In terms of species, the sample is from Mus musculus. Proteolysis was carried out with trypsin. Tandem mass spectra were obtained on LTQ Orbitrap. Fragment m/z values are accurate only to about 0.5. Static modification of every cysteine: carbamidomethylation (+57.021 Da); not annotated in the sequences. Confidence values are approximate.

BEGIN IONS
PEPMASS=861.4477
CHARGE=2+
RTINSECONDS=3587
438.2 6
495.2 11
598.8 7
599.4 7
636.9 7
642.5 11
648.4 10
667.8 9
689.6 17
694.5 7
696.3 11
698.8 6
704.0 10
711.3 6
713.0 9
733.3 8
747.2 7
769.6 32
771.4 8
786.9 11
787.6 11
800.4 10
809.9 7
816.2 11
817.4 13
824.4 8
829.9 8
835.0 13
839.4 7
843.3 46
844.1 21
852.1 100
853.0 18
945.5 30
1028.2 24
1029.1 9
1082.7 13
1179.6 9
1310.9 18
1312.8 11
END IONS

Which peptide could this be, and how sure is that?
LALLDNHSSEFNVTR[Label:13C(6)] (99%)

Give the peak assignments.
y_4 at 495.2, y_10 2+ at 598.8, y_5 at 642.5, y_12-H2O 2+ at 704.0, y_12 2+ at 713.0, y_13 2+ at 769.6, y_6 at 771.4, precursor-H2O 2+ at 852.1, y_8 at 945.5, y_9 at 1082.7, y_10-NH3 at 1179.6

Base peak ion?
Ion: precursor-H2O 2+. m/z: 852.1. Corresponds to the whole peptide after loss of water.